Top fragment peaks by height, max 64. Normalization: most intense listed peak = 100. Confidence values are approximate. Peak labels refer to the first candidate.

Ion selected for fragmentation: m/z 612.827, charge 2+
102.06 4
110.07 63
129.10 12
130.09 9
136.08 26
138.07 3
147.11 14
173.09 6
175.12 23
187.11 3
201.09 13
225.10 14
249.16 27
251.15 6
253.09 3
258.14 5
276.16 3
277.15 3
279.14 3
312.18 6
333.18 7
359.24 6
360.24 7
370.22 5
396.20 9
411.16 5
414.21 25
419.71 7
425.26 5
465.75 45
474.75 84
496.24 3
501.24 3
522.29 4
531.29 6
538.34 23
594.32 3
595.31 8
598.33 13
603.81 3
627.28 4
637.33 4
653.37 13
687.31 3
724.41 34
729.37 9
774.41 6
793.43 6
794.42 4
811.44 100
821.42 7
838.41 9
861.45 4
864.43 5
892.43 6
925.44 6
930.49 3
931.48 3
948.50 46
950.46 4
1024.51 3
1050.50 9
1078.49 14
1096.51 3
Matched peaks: {"175.12": "y1", "312.18": "y2", "425.26": "y3", "538.34": "y4", "653.37": "y5", "724.41": "y6", "811.44": "y7", "948.50": "y8", "474.75": "y8^2+", "531.29": "y9^2+", "277.15": "b2", "414.21": "b3", "501.24": "b4", "687.31": "b6", "793.43": "y7-18", "794.42": "y7-17", "930.49": "y8-18", "931.48": "y8-17", "465.75": "y8-18^2+", "522.29": "y9-18^2+", "396.20": "b3-18", "249.16": "a2", "225.10": "internal HS", "251.15": "internal IH", "411.16": "internal HSAD", "110.07": "H immonium", "136.08": "Y immonium"}
Ranked matches: {"YIHSADIIHR": "99%"}
PTMs: none
Formula: C55H85N17O15
Matched intensity: 72%
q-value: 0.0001
From protein: Mitogen-activated protein kinase 14 (MAPK14, Q16539)
Location: 140-149
Organism: Homo sapiens
Neutral mass: 1223.639 Da
Probably co-isolated: AEVSPM(+15.99)YGVQK (2+), giving y1 147.11, b2 201.09, y5 594.32, y7 838.41, y8 925.44, y9 1024.51

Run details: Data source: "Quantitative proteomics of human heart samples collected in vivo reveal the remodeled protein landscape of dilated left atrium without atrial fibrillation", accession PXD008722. Sample source (organism): Homo sapiens. Conditions of this sample: material: right atrium biopsy; clinical group: mitral valve regurgitation; fraction: 2. The proteins underwent trypsin digestion. Spectra were recorded on Q Exactive using HCD fragmentation.